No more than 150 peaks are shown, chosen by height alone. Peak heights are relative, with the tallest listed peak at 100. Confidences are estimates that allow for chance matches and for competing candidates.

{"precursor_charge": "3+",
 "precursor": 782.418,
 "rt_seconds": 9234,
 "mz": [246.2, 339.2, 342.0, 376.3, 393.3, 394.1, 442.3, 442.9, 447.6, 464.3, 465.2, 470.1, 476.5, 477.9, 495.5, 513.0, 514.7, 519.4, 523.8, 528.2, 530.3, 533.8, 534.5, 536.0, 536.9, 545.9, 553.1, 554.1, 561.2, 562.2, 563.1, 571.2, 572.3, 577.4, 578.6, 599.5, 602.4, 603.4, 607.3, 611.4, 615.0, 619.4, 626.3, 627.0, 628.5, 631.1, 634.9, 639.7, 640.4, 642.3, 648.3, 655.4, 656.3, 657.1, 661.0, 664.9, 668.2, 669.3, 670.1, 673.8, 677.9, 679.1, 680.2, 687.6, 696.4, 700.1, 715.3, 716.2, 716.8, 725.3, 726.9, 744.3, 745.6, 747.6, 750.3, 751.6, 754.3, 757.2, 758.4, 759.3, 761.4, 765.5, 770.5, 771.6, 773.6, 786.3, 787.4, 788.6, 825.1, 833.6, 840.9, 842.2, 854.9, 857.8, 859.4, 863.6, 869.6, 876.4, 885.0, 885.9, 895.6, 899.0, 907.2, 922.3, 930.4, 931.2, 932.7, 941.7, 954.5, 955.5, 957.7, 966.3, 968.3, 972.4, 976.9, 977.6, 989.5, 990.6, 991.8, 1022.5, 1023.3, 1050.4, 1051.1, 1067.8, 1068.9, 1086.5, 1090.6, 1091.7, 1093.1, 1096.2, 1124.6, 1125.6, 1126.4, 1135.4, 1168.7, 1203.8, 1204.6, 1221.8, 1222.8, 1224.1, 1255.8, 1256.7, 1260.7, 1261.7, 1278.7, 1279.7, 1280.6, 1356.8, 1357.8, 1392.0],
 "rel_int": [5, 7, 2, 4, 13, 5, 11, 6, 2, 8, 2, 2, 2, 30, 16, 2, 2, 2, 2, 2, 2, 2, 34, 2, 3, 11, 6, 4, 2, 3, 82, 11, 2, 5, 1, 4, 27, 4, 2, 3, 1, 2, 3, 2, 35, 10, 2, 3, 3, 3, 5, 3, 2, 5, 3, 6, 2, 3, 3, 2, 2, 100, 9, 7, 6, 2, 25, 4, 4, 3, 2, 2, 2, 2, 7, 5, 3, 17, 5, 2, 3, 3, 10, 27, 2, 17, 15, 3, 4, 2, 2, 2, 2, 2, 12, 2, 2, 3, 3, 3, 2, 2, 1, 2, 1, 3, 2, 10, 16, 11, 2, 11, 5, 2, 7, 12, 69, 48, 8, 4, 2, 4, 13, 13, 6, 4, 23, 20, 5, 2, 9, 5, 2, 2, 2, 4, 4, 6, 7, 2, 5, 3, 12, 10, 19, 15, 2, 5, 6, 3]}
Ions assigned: y2 (246.2); y3 (393.3); b7(2+) (442.3); y4 (464.3); y4+i (465.2); b8(2+) (477.9); y9(2+) (495.5); b9(2+) (534.5); y10(2+) (545.9); b10(2+) (563.1); y5 (577.4); b4 (602.4); b4+i (603.4); y11(2+) (611.4); b11(2+) (628.5); y6 (648.3); b12(2+) (679.1); y13(2+) (696.4); b5 (715.3); b5+i (716.2); y15-18(2+) (771.6); b6 (786.3); b17(2+) (941.7); b8 (954.5); b8+i (955.5); y9 (989.5); y9+i (990.6); b9 (1067.8); b9+i (1068.9); y10 (1090.6); b10 (1124.6); b10+i (1125.6); b11 (1255.8); b11+i (1256.7); y12-18 (1260.7); y12-18+i (1261.7); y12 (1278.7); y12+i (1279.7); b12 (1356.8)
Ranking:
- [TMT6plex]-SIGDIAPALGMTPDEALAFAR	firm, 99%
Monoisotopic mass: 2344.2300 Da | Explained intensity: 63% | From protein: COP9 signalosome complex subunit 8 (PAPYR_8876, A0ABQ8UD86) | Organism: Paratrimastix pyriformis | Termini: one end was not made by the enzyme

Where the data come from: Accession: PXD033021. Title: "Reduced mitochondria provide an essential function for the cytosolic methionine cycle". The sample under study is from Paratrimastix pyriformis. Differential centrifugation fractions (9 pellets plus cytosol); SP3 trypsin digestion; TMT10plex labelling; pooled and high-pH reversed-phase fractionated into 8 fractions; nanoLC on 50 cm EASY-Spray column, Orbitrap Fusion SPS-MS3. Conditions of this sample: material: cells; tmt channels: differential centrifugation subcellular fractions (LOPIT). Peptides were produced with trypsin as the protease. Peptides were fragmented with CID and the spectra were recorded on Orbitrap Fusion. Fragments were measured at unit resolution, so match them within 0.5 m/z.